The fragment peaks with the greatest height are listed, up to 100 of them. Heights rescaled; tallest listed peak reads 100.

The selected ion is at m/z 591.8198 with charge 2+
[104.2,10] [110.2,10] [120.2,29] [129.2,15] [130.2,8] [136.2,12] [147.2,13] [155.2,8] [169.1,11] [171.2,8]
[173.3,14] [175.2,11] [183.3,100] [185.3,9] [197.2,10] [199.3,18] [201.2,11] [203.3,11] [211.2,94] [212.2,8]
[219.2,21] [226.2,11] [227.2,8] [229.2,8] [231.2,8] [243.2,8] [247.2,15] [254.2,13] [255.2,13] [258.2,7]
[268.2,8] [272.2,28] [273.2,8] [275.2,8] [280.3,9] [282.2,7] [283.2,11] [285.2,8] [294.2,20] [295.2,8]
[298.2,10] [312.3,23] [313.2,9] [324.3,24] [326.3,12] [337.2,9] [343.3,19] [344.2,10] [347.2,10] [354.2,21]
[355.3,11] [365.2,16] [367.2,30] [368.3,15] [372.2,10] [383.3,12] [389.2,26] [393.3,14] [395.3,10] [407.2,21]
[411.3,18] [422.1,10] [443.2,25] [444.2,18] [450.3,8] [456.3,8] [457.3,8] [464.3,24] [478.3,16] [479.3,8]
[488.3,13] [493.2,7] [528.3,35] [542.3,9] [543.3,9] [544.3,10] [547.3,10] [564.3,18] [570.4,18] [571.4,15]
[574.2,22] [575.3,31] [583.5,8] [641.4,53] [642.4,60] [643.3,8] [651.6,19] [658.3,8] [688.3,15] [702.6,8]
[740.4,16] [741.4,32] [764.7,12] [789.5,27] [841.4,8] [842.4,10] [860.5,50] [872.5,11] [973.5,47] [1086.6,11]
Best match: (pyro)-QTVMVANLAPR
Match probability: 0.90
Mods: cyclisation to pyroglutamate on the N-terminus
Molecular formula: C51H87N15O15S
Share of listed intensity explained: 16%
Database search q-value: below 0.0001
Order not shown by the fragments: Q1-V3
Marked peaks:
ion	m/z
y1 +R	175.2
y2 +P	272.2
y3 +A	343.3
y4 +L	456.3
y5 +N	570.4
y6 +A	641.4
y7 +V	740.4
b3 +(pyro)-QTV	312.3
b4 +M	443.2
b5 +V	542.3
y2-H2O	254.2
y2-NH3	255.2
b3-H2O	294.2
imm M	104.2

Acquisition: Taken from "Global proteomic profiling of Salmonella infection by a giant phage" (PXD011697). Sample organism: Salmonella phage SPN3US. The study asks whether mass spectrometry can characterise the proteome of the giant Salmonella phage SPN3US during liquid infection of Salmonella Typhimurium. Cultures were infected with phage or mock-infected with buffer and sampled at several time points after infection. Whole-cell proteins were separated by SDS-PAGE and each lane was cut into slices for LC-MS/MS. Experimental condition: material: cells; medium: M9CA medium with glucose. Digestion of the proteins employed trypsin. Instrument: Orbitrap Fusion Lumos. Fragment masses are of low resolution, good to about 0.5 m/z.